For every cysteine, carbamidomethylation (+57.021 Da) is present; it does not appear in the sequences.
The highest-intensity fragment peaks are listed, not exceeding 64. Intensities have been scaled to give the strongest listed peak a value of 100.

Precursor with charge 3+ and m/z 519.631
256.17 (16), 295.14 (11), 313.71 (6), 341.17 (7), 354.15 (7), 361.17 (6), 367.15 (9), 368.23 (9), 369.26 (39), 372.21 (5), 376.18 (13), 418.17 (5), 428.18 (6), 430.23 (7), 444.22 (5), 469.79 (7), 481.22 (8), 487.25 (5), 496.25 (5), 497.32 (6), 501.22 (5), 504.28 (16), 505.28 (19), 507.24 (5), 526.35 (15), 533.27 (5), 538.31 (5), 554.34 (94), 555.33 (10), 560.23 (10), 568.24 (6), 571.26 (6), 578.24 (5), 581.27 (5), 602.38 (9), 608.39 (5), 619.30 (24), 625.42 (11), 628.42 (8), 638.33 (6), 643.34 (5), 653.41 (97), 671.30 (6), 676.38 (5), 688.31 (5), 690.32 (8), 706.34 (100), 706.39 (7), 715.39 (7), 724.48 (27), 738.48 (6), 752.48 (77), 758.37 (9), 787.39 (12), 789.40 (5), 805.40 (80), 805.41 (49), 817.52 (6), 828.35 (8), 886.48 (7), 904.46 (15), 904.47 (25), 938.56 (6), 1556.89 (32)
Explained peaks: 376.18 -> y3 +NDK, 504.28 -> y4 +K, 619.30 -> y5 +D, 706.34 -> y6 +S, 805.40 -> y7 +V, 904.47 -> y8 +V, 369.26 -> b3 +RVL, 497.32 -> b4 +Q, 554.34 -> b5 +G, 653.41 -> b6 +V, 752.48 -> b7 +V, 938.56 -> b9 +VS, 469.79 -> b9++, 487.25 -> y4-NH3, 688.31 -> y6-H2O, 787.39 -> y7-H2O, 444.22 -> y8-NH3++, 368.23 -> b7-NH3++, 526.35 -> a5, 625.42 -> a6, 724.48 -> a7, 256.17 -> internal GVV, 430.23 -> internal VSDK
Peptide: RVLQGVVVSDKNDK (firm)
Mods: none; Elemental formula: C66H117N21O22; Share of listed intensity explained: 66%; Bonds covered: 9 of 13; From protein: Small ribosomal subunit protein uS17 (rpsQ, Q57CR7); Observed mass: 1555.871 Da; Residues the ladder does not order: R1-L3, N12-K14

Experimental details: The sample was sourced from Brucella abortus. Sample details: material: cell lysate; extract: Strep-tag affinity pull-down of MpcA (MagStrep XT beads). Protease for the digest: trypsin. Instrument | timsTOF Pro.